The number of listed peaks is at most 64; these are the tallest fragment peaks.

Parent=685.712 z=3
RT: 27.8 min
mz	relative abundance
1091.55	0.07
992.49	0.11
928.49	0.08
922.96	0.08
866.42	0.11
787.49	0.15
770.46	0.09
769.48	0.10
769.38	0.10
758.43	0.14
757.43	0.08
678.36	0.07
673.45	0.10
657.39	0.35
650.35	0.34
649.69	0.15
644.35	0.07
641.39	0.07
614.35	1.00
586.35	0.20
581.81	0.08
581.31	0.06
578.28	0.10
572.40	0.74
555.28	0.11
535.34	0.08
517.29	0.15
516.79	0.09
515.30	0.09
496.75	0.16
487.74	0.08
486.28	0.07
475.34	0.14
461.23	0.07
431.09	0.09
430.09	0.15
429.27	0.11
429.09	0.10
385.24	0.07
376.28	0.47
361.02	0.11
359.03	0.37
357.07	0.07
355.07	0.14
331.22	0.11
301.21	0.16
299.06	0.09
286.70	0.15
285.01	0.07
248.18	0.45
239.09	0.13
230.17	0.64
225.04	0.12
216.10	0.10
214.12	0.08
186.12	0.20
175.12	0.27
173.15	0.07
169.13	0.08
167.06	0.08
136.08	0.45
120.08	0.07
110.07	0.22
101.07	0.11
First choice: M[+15.9949]K[+229.1629]ETGEAYLNTPVK[+229.1629] (firm, 99%)
Chemical formula: C85[13C]8H153N19[15N]2O28S
Monoisotopic mass: 2054.1124 Da
Neutral mass: 2054.114 Da
Matched peaks: 572.40 -> y3; 230.17 -> intact tag; 376.28 -> y1; 136.08 -> immonium Y; 496.75 -> b7^2+; 286.70 -> y3^2+; 787.49 -> y5; 475.34 -> y2; 992.49 -> b7; 673.45 -> y4; 769.48 -> y5-18; 578.28 -> b8^2+; 770.46 -> y5-17; 928.49 -> b7-64; 487.74 -> b7-18^2+; 385.24 -> y5-18^2+; 461.23 -> b6^2+; 1091.55 -> b8-64

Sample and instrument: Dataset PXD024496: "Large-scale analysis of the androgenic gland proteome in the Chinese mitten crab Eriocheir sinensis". Organism of origin: Eriocheir sinensis. Proteome profiling of the androgenic gland of the Chinese mitten crab, part of a genome project that combined multiple omics to study sexual development. Androgenic gland samples from three crabs were analysed with no experimental groups. Conditions of this sample: material: androgenic gland. Proteolytic enzyme: trypsin. The fragmentation method was HCD, and the measurements were made on Q Exactive HF.